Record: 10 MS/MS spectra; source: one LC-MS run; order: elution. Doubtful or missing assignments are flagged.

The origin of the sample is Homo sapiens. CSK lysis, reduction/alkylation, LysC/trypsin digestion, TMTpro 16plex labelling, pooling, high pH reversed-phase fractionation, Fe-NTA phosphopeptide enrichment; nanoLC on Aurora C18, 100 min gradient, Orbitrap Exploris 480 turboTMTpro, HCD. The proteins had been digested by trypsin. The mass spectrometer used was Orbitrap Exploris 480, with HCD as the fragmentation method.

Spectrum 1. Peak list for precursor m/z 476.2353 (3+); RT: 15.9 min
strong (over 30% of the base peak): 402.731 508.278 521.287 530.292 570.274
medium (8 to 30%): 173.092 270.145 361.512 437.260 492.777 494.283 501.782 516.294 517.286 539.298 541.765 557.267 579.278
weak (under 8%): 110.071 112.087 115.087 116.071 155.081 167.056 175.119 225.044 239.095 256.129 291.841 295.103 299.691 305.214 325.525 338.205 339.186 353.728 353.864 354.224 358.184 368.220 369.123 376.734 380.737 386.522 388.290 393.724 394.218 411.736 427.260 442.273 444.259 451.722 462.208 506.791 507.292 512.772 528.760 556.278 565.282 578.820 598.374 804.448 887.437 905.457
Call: [+304.2071]-HRHS[+79.9663]PTGPPG
Confidence in the match: near certain, 98%
Modifications: a TMTpro tag on the N-terminus and phosphorylation on S4
Chemical formula: C52[13C]7H93N18[15N]2O19P
Precursor mass error: +0.1 ppm
Specificity: one end was not made by the enzyme
Annotation: y2 at 173.092, y3 at 270.145, b1 at 442.273, b2 at 598.374, b2²⁺ at 299.691, b3²⁺ at 368.220, b4²⁺ at 451.722, b7²⁺ at 579.278, y2-H2O at 155.081, b4-H3PO4 at 804.448, b4-H3PO4²⁺ at 402.731, b6-H3PO4²⁺ at 501.782, b6-H2O²⁺ at 541.765, b7-H3PO4²⁺ at 530.292, b7-H2O²⁺ at 570.274, b8-H3PO4²⁺ at 578.820, PTG internal at 256.129, H immonium at 110.071, R-NH3 immonium at 112.087, cleaved tag at 305.214

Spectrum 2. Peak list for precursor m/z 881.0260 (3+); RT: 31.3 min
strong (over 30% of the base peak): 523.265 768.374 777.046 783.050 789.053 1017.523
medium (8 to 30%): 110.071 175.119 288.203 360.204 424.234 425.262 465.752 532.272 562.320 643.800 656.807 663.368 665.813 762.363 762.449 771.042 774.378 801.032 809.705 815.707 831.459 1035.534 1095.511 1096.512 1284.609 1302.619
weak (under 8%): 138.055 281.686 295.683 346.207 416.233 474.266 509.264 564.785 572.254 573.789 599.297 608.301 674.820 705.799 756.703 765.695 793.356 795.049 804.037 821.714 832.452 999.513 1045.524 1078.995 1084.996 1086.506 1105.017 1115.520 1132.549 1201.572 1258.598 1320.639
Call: [+304.2071]-REEQT[+79.9663]DTS[+79.9663]DGES[+79.9663]VTHHIR
Confidence in the match: very likely, 95%
Modifications: a TMTpro tag on the N-terminus, phosphorylation on T5, phosphorylation on S8 and phosphorylation on S12
Chemical formula: C91[13C]7H161N30[15N]2O47P3
Precursor mass error: -0.7 ppm
Annotation: y1 at 175.119, y2 at 288.203, y3 at 425.262, y4 at 562.320, y5 at 663.368, b2²⁺ at 295.683, b3²⁺ at 360.204, b4²⁺ at 424.234, b6²⁺ at 572.254, y7-H3PO4 at 831.459, y7-H3PO4²⁺ at 416.233, y9-H3PO4 at 1017.523, y9-H3PO4²⁺ at 509.264, y10-H3PO4 at 1132.549, b5-H3PO4²⁺ at 465.752, b6-H3PO4 at 1045.524, b6-H3PO4²⁺ at 523.265, b7-H3PO4²⁺ at 573.789, H immonium at 110.071

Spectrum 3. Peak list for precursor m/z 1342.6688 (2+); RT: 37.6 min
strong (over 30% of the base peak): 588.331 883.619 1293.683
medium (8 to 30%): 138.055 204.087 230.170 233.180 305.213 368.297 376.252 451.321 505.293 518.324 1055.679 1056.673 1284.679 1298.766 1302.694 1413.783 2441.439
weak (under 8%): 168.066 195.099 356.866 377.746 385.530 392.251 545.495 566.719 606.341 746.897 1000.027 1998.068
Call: [+304.2071]-AETPT[+79.9663]AAEDDNEGDK[+304.2071]K[+304.2071] picked at isotope +1
Confidence in the match: toss-up, 55%
Also possible: [+304.2071]-AET[+79.9663]PTAAEDDNEGDK[+304.2071]K[+304.2071] picked at isotope +1 (toss-up, 40%)
The peaks do not settle the modification site.
Annotation for the first candidate: y1 at 451.321, y2 at 883.619, y4 at 1055.679, y6 at 1298.766, y7 at 1413.783, b1 at 376.252, b2 at 505.293, b3 at 606.341, b3-H2O at 588.331, cleaved tag at 305.213

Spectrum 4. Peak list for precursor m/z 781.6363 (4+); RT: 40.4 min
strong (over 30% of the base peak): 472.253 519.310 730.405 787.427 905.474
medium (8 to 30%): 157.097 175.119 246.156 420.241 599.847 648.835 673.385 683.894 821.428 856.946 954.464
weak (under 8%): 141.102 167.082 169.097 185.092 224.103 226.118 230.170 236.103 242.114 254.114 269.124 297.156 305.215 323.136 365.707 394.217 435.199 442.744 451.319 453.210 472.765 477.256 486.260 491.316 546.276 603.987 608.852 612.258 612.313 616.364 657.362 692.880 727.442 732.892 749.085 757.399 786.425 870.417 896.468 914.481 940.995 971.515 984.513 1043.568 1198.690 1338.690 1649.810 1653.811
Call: [+304.2071]-DVPGGGPSSSAPAGAEADGPK[+304.2071]AS[+79.9663]PEAR
Confidence in the match: near certain, 99%
Modifications: a TMTpro tag on the N-terminus, a TMTpro tag on K21 and phosphorylation on S23
Chemical formula: C116[13C]14H210N33[15N]4O49P
Precursor mass error: -0.2 ppm
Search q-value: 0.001
Annotation: y1 at 175.119, y2 at 246.156, y4 at 472.253, y9²⁺ at 648.835, y14²⁺ at 870.417, y16²⁺ at 954.464, b1 at 420.241, b2 at 519.310, b3 at 616.364, b4 at 673.385, b5 at 730.405, b6 at 787.427, b8 at 971.515, y6-H3PO4 at 612.313, y9-H3PO4 at 1198.690, y9-H3PO4²⁺ at 599.847, y10-H3PO4²⁺ at 657.362, y11-H3PO4²⁺ at 692.880, y12-H3PO4²⁺ at 757.399, y14-H3PO4²⁺ at 821.428, y15-H3PO4²⁺ at 856.946, y16-H3PO4²⁺ at 905.474, y17-H3PO4²⁺ at 940.995, y18-H3PO4²⁺ at 984.513, a2 at 491.316, AP-CO internal at 141.102, PS-CO internal at 157.097, PS-H2O internal at 167.082, AP internal at 169.097, PS internal at 185.092, GPS-H2O internal at 224.103, PAG internal at 226.118, GPS internal at 242.114, PGGG internal at 269.124, APAG internal at 297.156, PGGGPS internal at 453.210, cleaved tag at 305.215

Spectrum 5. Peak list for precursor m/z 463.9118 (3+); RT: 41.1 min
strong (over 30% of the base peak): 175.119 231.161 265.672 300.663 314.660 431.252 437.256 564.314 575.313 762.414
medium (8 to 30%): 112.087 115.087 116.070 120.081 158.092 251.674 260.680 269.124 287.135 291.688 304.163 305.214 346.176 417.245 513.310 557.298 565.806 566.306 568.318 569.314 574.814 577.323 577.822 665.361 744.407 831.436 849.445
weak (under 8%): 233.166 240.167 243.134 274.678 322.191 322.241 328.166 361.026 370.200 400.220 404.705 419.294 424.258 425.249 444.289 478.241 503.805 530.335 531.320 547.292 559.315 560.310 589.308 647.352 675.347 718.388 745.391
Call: [+304.2071]-RS[+79.9663]PTFLER
Confidence in the match: near certain, 99%
Modifications: a TMTpro tag on the N-terminus and phosphorylation on S2
Chemical formula: C52[13C]7H98N15[15N]2O19P
Precursor mass error: -0.2 ppm
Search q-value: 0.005
Specificity: one end was not made by the enzyme
Annotation: y1 at 175.119, y2 at 304.163, y3 at 417.245, y4 at 564.314, y5 at 665.361, y6 at 762.414, b1²⁺ at 231.161, b2²⁺ at 314.660, y1-NH3 at 158.092, y2-NH3 at 287.135, y3-NH3 at 400.220, y4-NH3 at 547.292, y5-H2O at 647.352, y6-H2O at 744.407, y6-NH3 at 745.391, y7-H3PO4 at 831.436, b2-H3PO4 at 530.335, b2-H3PO4²⁺ at 265.672, b4-H2O²⁺ at 404.705, b5-H2O²⁺ at 478.241, b7-H3PO4²⁺ at 559.315, prec-H3PO4³⁺ at 431.252, LE internal at 243.134, PTF-H2O internal at 328.166, PTF internal at 346.176, R-NH3 immonium at 112.087, F immonium at 120.081, cleaved tag at 305.214

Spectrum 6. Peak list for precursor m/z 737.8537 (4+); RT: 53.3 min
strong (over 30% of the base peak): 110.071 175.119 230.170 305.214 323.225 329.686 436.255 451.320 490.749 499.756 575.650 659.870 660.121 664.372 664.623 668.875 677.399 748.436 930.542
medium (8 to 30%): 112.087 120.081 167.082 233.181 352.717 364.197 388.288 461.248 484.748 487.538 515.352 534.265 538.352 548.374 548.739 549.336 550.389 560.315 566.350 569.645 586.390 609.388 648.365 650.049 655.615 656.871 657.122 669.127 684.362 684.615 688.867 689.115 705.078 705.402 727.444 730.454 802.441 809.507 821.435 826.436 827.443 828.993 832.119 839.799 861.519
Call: [+304.2071]-MLQAIS[+79.9663]PK[+304.2071]QS[+79.9663]PSSS[+79.9663]PTRER
Confidence in the match: very likely, 85%
Also possible: [+304.2071]-MLQAIS[+79.9663]PK[+304.2071]QS[+79.9663]PS[+79.9663]SSPTRER (long shot, 5%)
The peaks do not settle the modification site.
Modifications: a TMTpro tag on the N-terminus, phosphorylation on S6, a TMTpro tag on K8, phosphorylation on S10 and phosphorylation on S14
Chemical formula: C103[13C]14H203N30[15N]4O45P3S
Precursor mass error: -2.3 ppm
Annotation for the first candidate: y1 at 175.119, y5²⁺ at 329.686, y9²⁺ at 548.739, b1 at 436.255, b2 at 549.336, b3 at 677.399, b4 at 748.436, b5 at 861.519, y6-H3PO4²⁺ at 364.197, y9-H3PO4²⁺ at 499.756, b6-H3PO4 at 930.542, b8-H3PO4²⁺ at 730.454, R-NH3 immonium at 112.087, cleaved tag at 305.214

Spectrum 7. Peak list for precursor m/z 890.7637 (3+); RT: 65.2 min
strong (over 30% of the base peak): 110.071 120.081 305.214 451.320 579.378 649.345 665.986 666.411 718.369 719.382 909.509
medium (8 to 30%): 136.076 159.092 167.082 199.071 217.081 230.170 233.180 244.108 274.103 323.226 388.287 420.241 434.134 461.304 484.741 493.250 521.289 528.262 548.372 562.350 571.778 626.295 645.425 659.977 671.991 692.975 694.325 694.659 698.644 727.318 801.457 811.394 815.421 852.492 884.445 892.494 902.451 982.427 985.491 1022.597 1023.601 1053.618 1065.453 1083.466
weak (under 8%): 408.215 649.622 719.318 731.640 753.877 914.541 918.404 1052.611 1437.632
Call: [+304.2071]-DTQS[+79.9663]PSTC[+57.0215]SEGLLGWSQK[+304.2071] picked at isotope +1
Confidence in the match: near certain, 99%
Modifications: a TMTpro tag on the N-terminus, phosphorylation on S4, carbamidomethylation on C8 and a TMTpro tag on K18
Chemical formula: C98[13C]14H180N25[15N]4O41PS
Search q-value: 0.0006
Annotation: y1 at 451.320, y2 at 579.378, y3 at 666.411, y4 at 852.492, y5 at 909.509, y6 at 1022.597, b1 at 420.241, b2 at 521.289, b3 at 649.345, y2-NH3 at 562.350, b4-H3PO4 at 718.369, b5-H3PO4 at 815.421, b6-H3PO4 at 902.451, b6-H2O at 982.427, b7-H2O at 1083.466, SE-H2O internal at 199.071, SE internal at 217.081, GW internal at 244.108, SEG internal at 274.103, C[+57.0215]SEG internal at 434.134, W immonium at 159.092, cleaved tag at 305.214, y6+i at 1023.601

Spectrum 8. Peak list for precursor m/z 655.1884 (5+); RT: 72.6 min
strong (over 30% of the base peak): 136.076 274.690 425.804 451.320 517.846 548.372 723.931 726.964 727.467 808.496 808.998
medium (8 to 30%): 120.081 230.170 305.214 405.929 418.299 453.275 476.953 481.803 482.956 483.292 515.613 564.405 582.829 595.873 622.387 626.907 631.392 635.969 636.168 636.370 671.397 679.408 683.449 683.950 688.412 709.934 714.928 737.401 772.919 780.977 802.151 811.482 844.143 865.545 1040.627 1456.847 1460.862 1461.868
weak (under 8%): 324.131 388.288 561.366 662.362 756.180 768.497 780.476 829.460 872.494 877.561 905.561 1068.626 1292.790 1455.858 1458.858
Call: [+304.2071]-LK[+304.2071]SPSQK[+304.2071]QDGGTAPVASASPK[+304.2071] picked at isotope +1
Confidence in the match: likely, 80%
Also possible: something else (long shot, 20%)
Annotation: y1 at 451.320, y2 at 548.372, y2²⁺ at 274.690, b1 at 418.299, b2²⁺ at 425.804, b4²⁺ at 517.846, b5²⁺ at 561.366, y11-H2O²⁺ at 636.370, cleaved tag at 305.214

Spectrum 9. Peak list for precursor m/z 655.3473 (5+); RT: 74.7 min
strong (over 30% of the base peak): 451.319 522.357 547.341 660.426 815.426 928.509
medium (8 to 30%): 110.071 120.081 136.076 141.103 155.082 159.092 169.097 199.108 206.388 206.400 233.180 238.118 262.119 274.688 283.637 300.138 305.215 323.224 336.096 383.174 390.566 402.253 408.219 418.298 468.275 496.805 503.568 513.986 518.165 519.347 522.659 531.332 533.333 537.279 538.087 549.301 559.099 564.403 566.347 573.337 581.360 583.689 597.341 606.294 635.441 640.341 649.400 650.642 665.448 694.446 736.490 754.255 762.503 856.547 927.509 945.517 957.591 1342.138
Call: [+304.2071]-IEIPVTPTGQSVPSS[+79.9663]PSIPGT[+79.9663]PTLK[+304.2071] picked at isotope +1
Confidence in the match: long shot, 35%
Also possible: [+304.2071]-IEIPVTPTGQSVPSSPS[+79.9663]IPGT[+79.9663]PTLK[+304.2071] picked at isotope +1 (long shot, 15%); [+304.2071]-IEIPVTPTGQS[+79.9663]VPSSPSIPGT[+79.9663]PTLK[+304.2071] picked at isotope +1 (long shot, 10%); [+304.2071]-IEIPVTPTGQSVPS[+79.9663]SPSIPGT[+79.9663]PTLK[+304.2071] picked at isotope +1 (long shot, 5%); something else (long shot, 35%)
The peaks do not settle the modification site.
Annotation for the first candidate: y1 at 451.319, y2 at 564.403, y3 at 665.448, y4 at 762.503, y7²⁺ at 549.301, b1 at 418.298, b2 at 547.341, b3 at 660.426, b5 at 856.547, b6 at 957.591, a2 at 519.347, PGT[+79.9663] internal at 336.096, cleaved tag at 305.215

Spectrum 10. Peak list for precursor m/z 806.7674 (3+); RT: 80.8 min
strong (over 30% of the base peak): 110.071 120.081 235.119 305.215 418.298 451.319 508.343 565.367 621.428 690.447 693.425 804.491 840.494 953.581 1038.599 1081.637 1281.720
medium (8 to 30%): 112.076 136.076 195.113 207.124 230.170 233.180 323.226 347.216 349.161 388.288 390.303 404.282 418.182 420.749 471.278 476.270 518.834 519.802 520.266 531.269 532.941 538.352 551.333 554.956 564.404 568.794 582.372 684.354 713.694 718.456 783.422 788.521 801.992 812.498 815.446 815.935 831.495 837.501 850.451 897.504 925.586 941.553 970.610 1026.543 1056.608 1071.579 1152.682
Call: [+304.2071]-LFQFLQAEPHNS[+79.9663]LGK[+304.2071] picked at isotope +1
Confidence in the match: near certain, 99%
Modifications: a TMTpro tag on the N-terminus, phosphorylation on S12 and a TMTpro tag on K15
Chemical formula: C96[13C]14H172N23[15N]4O31P
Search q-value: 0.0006
Annotation: y1 at 451.319, y2 at 508.343, y3 at 621.428, y6²⁺ at 520.266, y7²⁺ at 568.794, b1 at 418.298, b2 at 565.367, b3 at 693.425, b4 at 840.494, b5 at 953.581, b6 at 1081.637, b7 at 1152.682, b8 at 1281.720, b11²⁺ at 815.446, y4-H3PO4 at 690.447, y5-H3PO4 at 804.491, y6-H3PO4 at 941.553, y6-H3PO4²⁺ at 471.278, y7-H3PO4 at 1038.599, y7-H3PO4²⁺ at 519.802, a1 at 390.303, a4 at 812.498, a5 at 925.586, PH-CO internal at 207.124, PH internal at 235.119, PHN internal at 349.161, H immonium at 110.071, F immonium at 120.081, cleaved tag at 305.215